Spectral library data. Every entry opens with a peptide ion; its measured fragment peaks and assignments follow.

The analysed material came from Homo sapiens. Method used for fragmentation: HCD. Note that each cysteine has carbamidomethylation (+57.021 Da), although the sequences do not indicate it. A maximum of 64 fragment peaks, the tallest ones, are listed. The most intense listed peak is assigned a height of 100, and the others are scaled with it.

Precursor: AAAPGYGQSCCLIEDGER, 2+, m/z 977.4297
1741.73;3
1643.68;4 (y(14))
1586.66;5 (y(13))
1423.59;25 (y(12))
1367.57;4 (y(11) iso1)
1366.58;4 (y(11))
1344.65;8
1238.51;32 (y(10))
1151.48;20 (y(9))
1023.41;5
991.45;17 (y(8))
831.42;15 (y(7))
803.45;7
718.34;23 (y(6))
605.25;35 (y(5))
587.24;4 (y(5)-H2O)
503.26;4
503.22;15 (int PGYGQ)
476.21;25 (y(4))
460.22;4
458.20;5 (y(4)-H2O)
429.09;4
392.19;11
389.18;5 (int APGY)
385.14;3
375.17;14 (int PGYG)
368.19;4 (b(5))
361.18;100 (y(3))
349.15;4 (int YGQ)
347.17;6
332.16;3
326.15;4
318.15;25 (int PGY)
297.16;5 (int AAPG)
295.14;4
290.15;10
272.17;17
268.13;4
244.13;6
240.13;6 (int AAP)
238.12;4
234.15;6
227.07;7
226.12;33 (int APG)
221.09;5 (int GY)
214.12;10 (b(3))
193.10;9 (int GY-CO)
187.07;4 (int GE)
186.09;6 (int GQ)
175.12;40 (y(1))
172.11;15
169.10;13 (int AP)
158.09;4 (y(1)-NH3)
155.08;50 (int PG)
143.08;34 (b(2))
141.10;10 (int AP-CO)
136.08;34 (imm Y)
133.06;5
129.10;39
127.09;9 (int PG-CO)
115.09;30 (a(2))
112.08;13
110.07;4
101.07;5 (imm Q)
Assignment confidence: 99%

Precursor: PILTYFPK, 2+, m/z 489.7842
882.50;5
881.51;28 (y(7))
809.34;2
768.42;83 (y(6))
768.28;3
750.42;2 (y(6)-H2O)
734.27;3
717.41;2
705.65;2
655.34;23 (y(5))
623.34;2
558.46;2
554.30;8 (y(4))
525.27;2 (int LTYF)
510.26;2
509.24;2 (int TYFP)
497.27;6
480.25;3
478.24;6
477.24;3
418.99;6
412.18;3 (int TYF)
407.26;6 (b(4)-H2O)
391.23;19 (y(3))
378.20;7 (int LTY)
367.17;2
360.19;16 (int LTY-H2O)
329.22;2
324.23;8 (b(3))
319.58;2
295.35;2
283.14;2
265.12;2 (int TY)
263.14;6
244.16;65 (y(2))
237.12;2 (int TY-CO)
226.15;13 (y(2)-H2O)
215.14;2 (int LT)
211.14;36 (b(2))
207.84;1
200.14;1
199.18;2
197.13;1 (int LT-H2O)
193.30;1
183.15;100 (a(2))
175.12;1
173.09;1
147.11;10 (y(1))
136.08;8 (imm Y)
130.09;3 (y(1)-NH3)
129.10;11 (y(1)-H2O)
120.08;8 (imm F)
Assignment confidence: 99%

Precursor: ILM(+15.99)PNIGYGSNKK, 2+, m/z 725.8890
1398.76;6
1224.62;8
1160.61;10 (y(11)-CH4SO)
1077.57;100 (y(10))
1062.56;15
1060.55;13 (y(10)-NH3)
1059.57;9
1050.95;7
1030.62;12
980.52;15 (y(9))
957.56;10
947.58;42
866.48;14 (y(8))
836.49;8
834.50;61
826.43;10
801.92;6
753.39;52 (y(7))
721.41;72
721.15;6
696.37;6 (y(6))
693.89;12 (p-CH4SO²⁺)
679.34;9 (y(6)-NH3)
659.33;9
627.39;10
622.34;55
580.81;6
563.29;10
539.29;13 (y(10)²⁺)
536.25;9
533.30;19 (y(5))
531.78;12
508.25;11
487.16;8
470.13;9
466.25;28
423.16;13
389.25;10 (y(3))
380.19;9
374.21;29 (b(3))
360.08;6
340.13;6
339.17;11
329.19;24
312.13;6
310.21;13 (b(3)-CH4SO)
272.17;10
262.08;8
244.16;12
240.13;21
227.18;42 (b(2))
213.09;11
212.10;22
200.14;10
199.18;40 (a(2))
185.09;10
175.12;44
173.20;7
169.13;9
167.08;8
147.11;20 (y(1))
136.08;23 (imm Y)
130.09;6 (y(1)-NH3)
129.10;50 (y(1)-H2O)
Assignment confidence: 99%

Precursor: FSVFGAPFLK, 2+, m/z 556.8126
965.54;6 (y(9))
878.52;11 (y(8))
856.49;3
779.44;47 (y(7))
656.36;4
632.38;35 (y(6))
575.35;3 (y(5))
554.42;3
543.29;11
526.26;10
511.32;3
504.32;43 (y(4))
486.27;3
484.33;3
415.23;6
405.34;6
404.34;3
398.20;9
397.22;6
373.19;8 (int FGAP)
362.25;3
358.21;11 (int PFL)
352.19;4
343.14;3
334.18;3 (b(3))
324.19;10
316.17;21 (b(3)-H2O)
313.15;13
300.29;3
287.17;4
270.14;3
268.13;6
260.20;13 (y(2))
257.12;8
247.14;3 (int VF)
245.13;13 (int PF)
242.15;4
235.11;23 (b(2))
230.25;8
228.11;15
219.17;3
219.15;13 (int VF-CO)
217.13;9 (int PF-CO)
217.10;21 (b(2)-H2O)
211.11;10
207.11;30 (a(2))
183.09;7
182.06;8
177.11;7
175.12;4
162.09;12
159.11;15
159.09;3
147.11;13 (y(1))
144.08;60
136.08;8
133.09;15
130.09;8 (y(1)-NH3)
129.10;10 (y(1)-H2O)
120.09;4
120.08;100 (imm F)
110.07;4
103.05;3
101.07;4
Assignment confidence: 99%

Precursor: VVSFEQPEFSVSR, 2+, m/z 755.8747
1312.62;26 (y(11))
1225.58;4 (y(10))
1217.62;10
1078.52;15 (y(9))
985.37;9
949.48;18 (y(8))
932.45;9 (y(8)-NH3)
821.41;100 (y(7))
804.39;5 (y(7)-NH3)
794.41;8
751.27;8
724.37;9
723.38;19
662.33;5
595.32;14 (y(5))
494.16;7
484.25;7
475.25;5
463.22;4 (int VSFE)
448.25;10 (y(4))
430.23;5
411.21;4 (y(7)²⁺)
405.16;8
364.15;13 (int SFE)
310.14;4
286.18;5 (b(3))
277.12;9 (int FE)
268.16;9 (b(3)-H2O)
258.11;5 (int EQ)
249.12;5 (int FE-CO)
244.16;14
243.13;31
240.10;15 (int EQ-H2O)
237.13;5
235.11;17 (int SF)
230.11;4 (int EQ-CO)
230.08;4
228.13;8
227.10;11 (int PE)
215.14;30
212.14;5
211.14;4
207.11;32 (int SF-CO)
201.12;12
199.14;33 (b(2))
199.11;4 (int PE-CO)
197.13;8
183.11;5
181.10;4
175.12;27 (y(1))
171.15;43 (a(2))
171.11;5
169.10;4
159.09;26
159.08;4
158.09;8 (y(1)-NH3)
147.11;18
143.12;10
136.08;25
130.09;9
130.07;17
129.10;29
120.08;43 (imm F)
110.07;23
Assignment confidence: 90%